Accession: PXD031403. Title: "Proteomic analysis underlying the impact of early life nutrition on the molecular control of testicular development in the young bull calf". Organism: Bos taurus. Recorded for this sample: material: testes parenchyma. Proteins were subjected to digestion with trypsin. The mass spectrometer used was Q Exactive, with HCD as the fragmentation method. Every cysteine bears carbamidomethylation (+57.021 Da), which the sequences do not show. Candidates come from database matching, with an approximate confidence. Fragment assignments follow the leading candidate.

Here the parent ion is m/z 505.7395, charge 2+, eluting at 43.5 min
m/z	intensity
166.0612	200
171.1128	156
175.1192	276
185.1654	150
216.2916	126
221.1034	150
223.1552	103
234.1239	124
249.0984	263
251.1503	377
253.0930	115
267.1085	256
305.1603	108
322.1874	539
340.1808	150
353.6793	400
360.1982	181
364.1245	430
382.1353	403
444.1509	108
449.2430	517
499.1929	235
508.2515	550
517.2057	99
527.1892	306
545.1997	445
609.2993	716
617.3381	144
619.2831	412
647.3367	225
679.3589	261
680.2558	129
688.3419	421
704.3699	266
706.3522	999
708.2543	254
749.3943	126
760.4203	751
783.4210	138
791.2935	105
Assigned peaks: 175.12 is y1, 305.16 is y2-NH3, 322.19 is y2, 619.28 is y5-NH3, 749.39 is y6
Match: CTLDQAFR (confidence 85%)
Mods: only the fixed ones | Share of listed intensity explained: 12% | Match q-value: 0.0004 | Source protein: THO complex subunit 1 (THOC1, A0AAA9TKY6)
Probably mixed in: EHDYYTPTGEFR, 3+, precursor 505.56. Ions: 267.11 is b2, 382.14 is b3, 508.25 is y4, 545.20 is b4, 609.30 is y5, 706.35 is y6